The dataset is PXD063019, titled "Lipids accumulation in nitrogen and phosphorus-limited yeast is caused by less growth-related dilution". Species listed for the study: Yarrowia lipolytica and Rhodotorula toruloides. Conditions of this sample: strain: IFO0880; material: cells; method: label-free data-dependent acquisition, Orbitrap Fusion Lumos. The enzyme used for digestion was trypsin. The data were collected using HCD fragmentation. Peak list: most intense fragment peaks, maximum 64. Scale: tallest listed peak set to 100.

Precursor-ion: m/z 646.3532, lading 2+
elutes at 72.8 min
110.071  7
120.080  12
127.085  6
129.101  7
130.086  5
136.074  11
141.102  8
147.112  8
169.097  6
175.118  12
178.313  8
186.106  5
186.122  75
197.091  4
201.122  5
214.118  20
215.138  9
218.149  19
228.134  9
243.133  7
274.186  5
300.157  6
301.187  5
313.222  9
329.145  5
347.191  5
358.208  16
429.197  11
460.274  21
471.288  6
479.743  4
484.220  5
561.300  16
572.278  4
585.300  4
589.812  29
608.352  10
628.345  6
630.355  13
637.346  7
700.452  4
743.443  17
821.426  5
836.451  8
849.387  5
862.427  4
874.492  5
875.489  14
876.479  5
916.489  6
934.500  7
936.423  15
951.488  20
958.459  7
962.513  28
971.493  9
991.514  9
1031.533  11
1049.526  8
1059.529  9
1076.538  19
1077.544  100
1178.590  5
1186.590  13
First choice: LGGLDDIHIGPGK (confident, 99%)
Modified residues: none
Calculated mass: 1290.6932 Da
Intensity explained: 33%
Neutral mass: 1290.692 Da
Fragment ions:
  186.122 y2-18
  589.812 y12^2
  951.488 y9
  358.208 y4
  561.300 y11^2
  608.352 y6
  991.514 b10
  228.134 b3
  147.112 y1
  836.451 y8
  129.101 y1-18
  934.500 b9
  637.346 prec-18^2
  110.071 immonium H
  916.489 b9-18
  471.288 y5
  130.086 y1-17
  301.187 y3